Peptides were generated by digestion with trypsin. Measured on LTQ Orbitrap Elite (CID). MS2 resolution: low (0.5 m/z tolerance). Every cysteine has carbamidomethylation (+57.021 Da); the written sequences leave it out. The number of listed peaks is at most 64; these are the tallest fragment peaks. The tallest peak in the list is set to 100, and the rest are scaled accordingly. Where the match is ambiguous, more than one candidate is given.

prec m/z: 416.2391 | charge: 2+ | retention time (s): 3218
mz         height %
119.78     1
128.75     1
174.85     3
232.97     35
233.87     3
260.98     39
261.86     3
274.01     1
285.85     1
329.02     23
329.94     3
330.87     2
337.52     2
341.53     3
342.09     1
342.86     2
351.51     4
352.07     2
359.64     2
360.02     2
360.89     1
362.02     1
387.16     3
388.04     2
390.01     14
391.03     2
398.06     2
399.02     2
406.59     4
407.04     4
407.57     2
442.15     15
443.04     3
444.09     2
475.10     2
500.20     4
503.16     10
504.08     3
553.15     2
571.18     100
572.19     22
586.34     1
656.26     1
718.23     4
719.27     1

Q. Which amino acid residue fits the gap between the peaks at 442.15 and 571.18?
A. The gap is 129.03, which matches glutamate (E), residue mass 129.04.

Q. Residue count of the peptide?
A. It has 7 residues.

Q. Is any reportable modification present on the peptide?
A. No, none.

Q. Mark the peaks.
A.
| m/z | ion |
|---|---|
| 174.85 | y1 |
| 232.97 | a2 |
| 260.98 | b2 |
| 329.02 | y3 |
| 359.64 | y6^2 |
| 390.01 | b3 |
| 391.03 | b3 isotope |
| 407.04 | precursor-18^2 |
| 442.15 | y4 |
| 443.04 | y4 isotope |
| 503.16 | b4 |
| 504.08 | b4 isotope |
| 571.18 | y5 |
| 572.19 | y5 isotope |
| 718.23 | y6 |
| 719.27 | y6 isotope |

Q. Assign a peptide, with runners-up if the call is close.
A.
#1 LFELPGR - 0.99

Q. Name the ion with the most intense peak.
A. Assignment for m/z 571.18: y5, i.e. the last 5 residues (ELPGR), charge 1+.

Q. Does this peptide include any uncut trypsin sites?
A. Missed cleavages: none.

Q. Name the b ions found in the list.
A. b2, b3 and b4.

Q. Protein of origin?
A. Peptidase M14 (GR204_12090, A0A6P0B493, Rhizobium leguminosarum), residues 206 to 212; it is shared, with other genes numbering 2.